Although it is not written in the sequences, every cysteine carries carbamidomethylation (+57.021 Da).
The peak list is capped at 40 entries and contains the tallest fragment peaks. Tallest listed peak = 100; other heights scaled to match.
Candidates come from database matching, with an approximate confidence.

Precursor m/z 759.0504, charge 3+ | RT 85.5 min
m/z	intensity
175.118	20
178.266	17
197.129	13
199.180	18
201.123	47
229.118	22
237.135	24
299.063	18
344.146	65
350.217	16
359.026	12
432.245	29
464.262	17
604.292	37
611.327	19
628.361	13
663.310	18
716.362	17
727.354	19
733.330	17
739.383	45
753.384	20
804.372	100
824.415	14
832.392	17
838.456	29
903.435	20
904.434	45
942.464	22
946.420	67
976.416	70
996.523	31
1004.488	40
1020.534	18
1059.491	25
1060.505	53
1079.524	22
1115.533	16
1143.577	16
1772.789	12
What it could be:
  VHLNFQVTGFQTVAEGDGVEK	confident
Modified residues: none
Chemical formula: C101H155N27O33
Calculated monoisotopic mass: 2274.1281 Da
Explained intensity: 48%
Backbone bonds with an ion: 14 of 20
Protein: L-2-hydroxyglutarate dehydrogenase, mitochondrial (g.32141, A0A1B6GLC0)
Position in protein: 207-227
Observed mass: 2274.129 Da
Stretches of unproven order: V1-H2, T8-G9, G16-D17, G18-K21
Labelled peaks: 201.123 = VT internal; 229.118 = VE internal; 237.135 = b2; 350.217 = b3; 432.245 = y4; 464.262 = b4; 604.292 = y6; 611.327 = b5; 733.330 = y7; 739.383 = b6; 804.372 = y8; 838.456 = b7; 903.435 = y9; 996.523 = b9; 1004.488 = y10; 1079.524 = y20-H2O++; 1115.533 = y11-NH3; 1143.577 = b10

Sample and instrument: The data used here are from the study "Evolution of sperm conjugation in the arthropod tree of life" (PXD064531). Sample conditions: organism: Cuerna striata; material: spermatostyles (pooled from several males); extract: SDS-PAGE gel slice, in-gel tryptic digest; fraction: gel slice 3. Enzyme: trypsin. MS instrument: Orbitrap Fusion Lumos.